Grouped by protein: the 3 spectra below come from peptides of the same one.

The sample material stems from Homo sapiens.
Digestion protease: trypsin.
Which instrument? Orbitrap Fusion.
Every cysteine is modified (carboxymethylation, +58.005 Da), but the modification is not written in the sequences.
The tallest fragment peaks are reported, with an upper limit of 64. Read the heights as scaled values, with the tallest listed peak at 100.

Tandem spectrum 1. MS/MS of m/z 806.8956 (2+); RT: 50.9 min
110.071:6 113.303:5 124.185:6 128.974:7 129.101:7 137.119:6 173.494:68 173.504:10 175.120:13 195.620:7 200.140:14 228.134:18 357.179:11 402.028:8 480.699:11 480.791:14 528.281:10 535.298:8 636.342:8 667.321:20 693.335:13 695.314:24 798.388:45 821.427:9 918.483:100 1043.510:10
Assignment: NLESNHPGQTGGFVR
Estimated probability: 0.99
Ion assignments: H immonium (110.071), y1 (175.120), a2 (200.140), b2 (228.134), b3 (357.179), y10²⁺ (528.281), y5 (535.298), y6 (636.342), a6 (667.321), y13²⁺ (693.335), b6 (695.314), precursor-NH3²⁺ (798.388), y8 (821.427), y9 (918.483)

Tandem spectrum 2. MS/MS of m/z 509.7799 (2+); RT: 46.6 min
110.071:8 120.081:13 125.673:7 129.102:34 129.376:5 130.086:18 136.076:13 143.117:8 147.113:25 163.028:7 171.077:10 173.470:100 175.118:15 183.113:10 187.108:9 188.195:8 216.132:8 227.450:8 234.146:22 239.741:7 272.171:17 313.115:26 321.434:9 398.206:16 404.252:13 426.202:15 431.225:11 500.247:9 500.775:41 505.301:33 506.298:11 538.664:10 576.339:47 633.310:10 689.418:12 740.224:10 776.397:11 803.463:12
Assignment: QSNLATGLSK
Estimated probability: 0.99
Ion assignments: y1-H2O (129.102), y1-NH3 (130.086), y1 (147.113), y2-H2O (216.132), y2 (234.146), b3-NH3 (313.115), y4 (404.252), b4-NH3 (426.202), precursor-H2O²⁺ (500.775), y5 (505.301), y6 (576.339), y7 (689.418), y8 (803.463)

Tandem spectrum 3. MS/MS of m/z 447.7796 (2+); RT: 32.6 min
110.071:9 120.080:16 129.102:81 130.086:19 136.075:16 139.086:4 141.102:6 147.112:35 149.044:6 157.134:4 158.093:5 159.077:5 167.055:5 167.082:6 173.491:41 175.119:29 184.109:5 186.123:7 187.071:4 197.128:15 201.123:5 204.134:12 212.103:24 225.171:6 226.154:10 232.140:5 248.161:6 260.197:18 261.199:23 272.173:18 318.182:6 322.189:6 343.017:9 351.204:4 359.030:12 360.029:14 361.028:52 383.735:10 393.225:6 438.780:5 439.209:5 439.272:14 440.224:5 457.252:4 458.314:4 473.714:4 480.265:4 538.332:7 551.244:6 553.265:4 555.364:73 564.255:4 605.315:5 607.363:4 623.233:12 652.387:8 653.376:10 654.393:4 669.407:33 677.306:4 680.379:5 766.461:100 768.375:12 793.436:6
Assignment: KPNPGLIR
Estimated probability: 0.99
Ion assignments: y1-NH3 (158.093), y1 (175.119), b2 (226.154), b3-H2O (322.189), y7²⁺ (383.735), precursor-H2O²⁺ (438.780), precursor-NH3²⁺ (439.272), y4 (458.314), y5-NH3 (538.332), y5 (555.364), b6 (607.363), y6-NH3 (652.387), y6 (669.407), y7 (766.461)

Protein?
SH3 domain-containing protein 19 (SH3D19, Q5HYK7).

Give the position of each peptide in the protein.
KPNPGLIR (106-113), NLESNHPGQTGGFVR (304-318), QSNLATGLSK (377-386).

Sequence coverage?
The peptides cover 33 of the 790 residues, i.e. 4%.